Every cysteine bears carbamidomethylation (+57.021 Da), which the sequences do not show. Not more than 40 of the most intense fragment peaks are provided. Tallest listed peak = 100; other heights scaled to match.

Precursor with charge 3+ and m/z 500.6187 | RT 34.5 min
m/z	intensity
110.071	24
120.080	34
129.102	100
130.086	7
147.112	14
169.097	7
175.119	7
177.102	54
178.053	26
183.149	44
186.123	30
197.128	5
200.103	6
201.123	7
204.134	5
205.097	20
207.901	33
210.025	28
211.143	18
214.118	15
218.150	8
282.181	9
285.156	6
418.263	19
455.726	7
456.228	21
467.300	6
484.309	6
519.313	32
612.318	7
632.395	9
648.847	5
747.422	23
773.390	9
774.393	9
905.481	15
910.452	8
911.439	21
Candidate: GKPIAQGTDLTSLAK
Estimated confidence: 99%
Intensity explained: 41%
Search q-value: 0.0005
Organism: Amycolatopsis mediterranei
Peak assignments:
y(1)-H2O	129.102
y(1)-NH3	130.086
y(1)	147.112
b(2)-NH3	169.097
b(2)	186.123
y(2)-NH3	201.123
y(2)	218.150
internal PIA	282.181
y(4)	418.263
b(5)	467.300
y(5)	519.313
y(6)	632.395
y(7)	747.422
y(9)	905.481

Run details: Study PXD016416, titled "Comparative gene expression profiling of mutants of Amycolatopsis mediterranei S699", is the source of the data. Sample source (organism): Amycolatopsis mediterranei S699. Experimental condition: material: cells. Proteins were proteolysed with trypsin. Instrument | Q Exactive.